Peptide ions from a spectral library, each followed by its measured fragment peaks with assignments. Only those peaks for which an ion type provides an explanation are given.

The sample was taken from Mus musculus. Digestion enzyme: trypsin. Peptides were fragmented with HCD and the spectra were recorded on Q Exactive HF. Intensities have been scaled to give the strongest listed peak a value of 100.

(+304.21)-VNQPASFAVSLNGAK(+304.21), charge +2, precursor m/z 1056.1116
305.215	22	tag ion
376.289	28	a1
404.283	53	b1
451.321	42	y1
518.327	41	b2
522.359	19	y2
579.380	33	y3
618.392	19	a3
646.387	100	b3
693.424	30	y4
786.479	6	a5
806.510	10	y5
814.477	22	b5
893.544	32	y6
901.510	8	b6
992.607	19	y7
1030.566	5	b7-H2O
1063.648	6	y8
1119.614	33	b8
1218.683	16	b9
1305.714	6	b10
1465.840	10	y12
Match confidence: 0.99

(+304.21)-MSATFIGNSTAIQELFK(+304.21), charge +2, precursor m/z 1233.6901
120.082	8	F immonium
258.110	8	QE internal
305.215	32	tag ion
371.194	12	IQE internal
408.262	26	a1
436.257	87	b1
451.322	89	y1
495.294	8	a2
505.279	3	b2-H2O
523.289	49	b2
566.332	18	a3
576.316	11	b3-H2O
594.327	55	b3
598.391	77	y2
667.380	18	a4
677.365	24	b4-H2O
695.376	86	b4
711.477	54	y3
814.451	37	a5
822.508	8	y4-H2O
824.435	40	b5-H2O
840.520	31	y4
842.445	100	b5
927.534	13	a6
937.517	3	b6-H2O
950.565	8	y5-H2O
951.552	14	y5-NH3
955.530	62	b6
968.579	35	y5
1012.554	23	b7
1081.663	16	y6
1098.600	7	a8
1126.595	23	b8
1152.699	17	y7
1213.628	12	b9
1253.748	3	y8
1296.663	8	b10-H2O
1314.673	11	b10
1340.779	3	y9
1341.774	4	y9 M+1
1367.702	8	b11-H2O
1385.713	19	b11
1498.796	11	b12
1511.845	10	y11
Match confidence: 0.99